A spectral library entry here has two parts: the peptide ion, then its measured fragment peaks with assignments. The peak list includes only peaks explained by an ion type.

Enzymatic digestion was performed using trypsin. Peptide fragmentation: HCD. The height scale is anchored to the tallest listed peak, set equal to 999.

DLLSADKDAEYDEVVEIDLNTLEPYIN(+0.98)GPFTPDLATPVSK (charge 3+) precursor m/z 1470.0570
229.118:397 b2
234.145:216 y2
261.123:219 int(PY)
329.183:165 int(LNT)
358.158:159 int(EID)
427.218:292 int(TPDL)
430.265:999 y4
531.318:201 y5
602.356:210 y6
715.421:261 y7
733.320:182 b13++
733.823:289 b13++ iso1
779.410:220 y15++
782.856:212 b14++
858.423:216 b8
909.471:405 y17++
911.442:157 b9-H2O
927.509:988 y9
1028.543:313 y10
1058.510:181 b10
1221.549:172 b11
1272.676:510 y12
1329.701:737 y13
1336.598:235 b12
1444.734:723 y14
1465.647:257 b13
1564.700:361 b14
1663.772:340 b15
1817.915:612 y17
Reliability: very strong, 99%

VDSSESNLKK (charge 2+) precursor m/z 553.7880
84.080:194 Imm-K-NH3
129.101:646 y1-H2O
147.113:238 y1
187.107:498 a2
215.101:759 b2
275.207:389 y2
446.737:566 y8++
504.252:450 y9++
544.779:779 precursor-H2O++
589.362:399 y5
718.400:290 y6
805.439:408 y7
892.474:999 y8
1007.490:988 y9
Reliability: very strong, 99%

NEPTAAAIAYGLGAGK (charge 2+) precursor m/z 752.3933
129.102:254 y1-H2O
136.075:400 Imm-Y
147.112:252 y1
171.113:267 int(GL)
181.096:233 int(PT-H2O)
199.107:407 int(PT)
204.134:379 y2
216.097:781 a2
226.081:391 b2-H2O
244.092:527 b2
252.134:387 int(PTA-H2O)
270.143:289 int(PTA)
332.193:562 y4
341.182:538 int(PTAA)
412.218:428 int(PTAAA)
445.276:388 y5
502.297:581 y6
525.303:236 int(PTAAAI)
630.850:636 y14++
665.362:758 y7
736.399:999 y8
849.480:880 y9
920.512:908 y10
991.555:864 y11
1062.588:647 y12
1163.642:350 y13
1260.693:641 y14
Reliability: very strong, 99%